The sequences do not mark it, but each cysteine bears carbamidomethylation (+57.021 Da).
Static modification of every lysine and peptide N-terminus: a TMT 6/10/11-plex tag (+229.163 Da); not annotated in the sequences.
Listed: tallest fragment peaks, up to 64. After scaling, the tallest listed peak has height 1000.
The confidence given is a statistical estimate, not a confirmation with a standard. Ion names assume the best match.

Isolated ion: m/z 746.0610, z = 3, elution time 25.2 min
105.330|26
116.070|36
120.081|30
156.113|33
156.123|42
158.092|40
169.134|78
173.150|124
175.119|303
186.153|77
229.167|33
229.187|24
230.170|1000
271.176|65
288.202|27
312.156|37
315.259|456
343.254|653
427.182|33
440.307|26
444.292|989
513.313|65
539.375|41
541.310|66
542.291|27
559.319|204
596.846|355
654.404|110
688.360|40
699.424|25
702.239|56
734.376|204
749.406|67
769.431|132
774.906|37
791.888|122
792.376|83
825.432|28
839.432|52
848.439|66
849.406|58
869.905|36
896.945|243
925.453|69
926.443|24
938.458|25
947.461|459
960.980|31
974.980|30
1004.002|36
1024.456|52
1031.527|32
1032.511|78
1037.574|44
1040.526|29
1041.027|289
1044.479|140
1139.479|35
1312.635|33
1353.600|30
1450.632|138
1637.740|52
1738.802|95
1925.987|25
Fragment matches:
* 175.119 = y1 +R
* 288.202 = y2 +I
* 444.292 = y4 +GV
* 559.319 = y5 +N[+0.9840]
* 688.360 = y6 +E
* 596.846 = y8(2+) +FK
* 734.376 = y10(2+) +CD
* 791.888 = y11(2+) +D
* 849.406 = y12(2+) +D
* 947.461 = y14(2+) +PV
* 343.254 = b1 +L
* 440.307 = b2 +P
* 539.375 = b3 +V
* 654.404 = b4 +D
* 769.431 = b5 +D
* 1044.479 = b7 +CD
* 774.906 = b9(2+) +FK
* 839.432 = b10(2+) +E
* 896.945 = b11(2+) +N[+0.9840]
* 925.453 = b12(2+) +G
* 974.980 = b13(2+) +V
* 1031.527 = b14(2+) +I
* 158.092 = y1-17
* 271.176 = y2-17
* 542.291 = y5-17
* 938.458 = y14-18(2+)
* 315.259 = a1
* 312.156 = int. PVD
* 427.182 = int. PVDD
* 702.239 = int. PVDDCD
* 749.406 = int. DFKE
* 120.081 = imm. F
* 230.170 = intact tag
Best candidate: LPVDDCDFKEN[+0.9840]GVIR
Probability: 0.99
Modifications: deamidation on N11
Formula: C92[13C]8H160N22[15N]2O31S
Monoisotopic mass: 2235.1611 Da
Precursor error: +0.0 ppm
Explained intensity: 77%
Backbone bonds with an ion: 12 of 14
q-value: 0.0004
Order not shown by the fragments: C6-D7, F8-K9

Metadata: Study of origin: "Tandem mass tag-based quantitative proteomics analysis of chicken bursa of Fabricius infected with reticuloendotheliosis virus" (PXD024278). Organism of origin: Gallus gallus. Sample details: strain: specific-pathogen-free chicken; material: bursa of Fabricius; fraction: 5. Digest: trypsin. The instrument was Q Exactive Plus, and the fragmentation method was HCD.